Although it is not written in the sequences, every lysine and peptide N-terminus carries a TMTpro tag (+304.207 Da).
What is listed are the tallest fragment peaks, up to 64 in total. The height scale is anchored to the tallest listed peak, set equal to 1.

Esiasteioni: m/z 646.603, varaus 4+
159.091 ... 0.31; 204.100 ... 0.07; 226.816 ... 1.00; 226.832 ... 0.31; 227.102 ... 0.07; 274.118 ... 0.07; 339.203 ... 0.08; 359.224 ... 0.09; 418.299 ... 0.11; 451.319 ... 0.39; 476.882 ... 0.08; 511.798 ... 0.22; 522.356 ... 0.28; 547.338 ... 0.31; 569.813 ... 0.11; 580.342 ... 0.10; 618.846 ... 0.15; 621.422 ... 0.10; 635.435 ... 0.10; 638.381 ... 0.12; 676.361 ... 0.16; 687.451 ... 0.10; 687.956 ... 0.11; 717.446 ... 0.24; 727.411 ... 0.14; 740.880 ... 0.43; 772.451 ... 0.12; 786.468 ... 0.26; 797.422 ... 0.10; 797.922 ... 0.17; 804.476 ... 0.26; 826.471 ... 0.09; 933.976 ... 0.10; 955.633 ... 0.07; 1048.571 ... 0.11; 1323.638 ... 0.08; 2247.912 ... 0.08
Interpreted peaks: imm(W) = 159.091, b1 = 418.299, y6^2 = 511.798, b2 = 547.338, y8^2 = 618.846, y9^2 = 676.361, b4 = 717.446, y10^2 = 740.880, b5-H2O = 786.468, y11^2 = 797.422, y11^2 isotope = 797.922, b5 = 804.476, y13^2 = 933.976
Top hit: LEVASWLEDVDGKQETR, 99%
Chemical formula: C101[13C]14H185N25[15N]4O37 | Calculated monoisotopic mass: 2582.3837 Da | Matched intensity: 42% | Backbone bonds with an ion: 9 of 16 | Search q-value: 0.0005 | Residues whose order the peaks leave open: V3-A4, V10-D11, G12-R17
Probably mixed in: GFAFVEMSTDDEAATAIAK, charge 4, m/z 646.34; its peaks: y1 = 451.319, y2 = 522.356, b3 = 580.342, y3 = 635.435, b4 = 727.411, b5 = 826.471

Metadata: The digest was prepared with trypsin. Instrument: Orbitrap Fusion Lumos.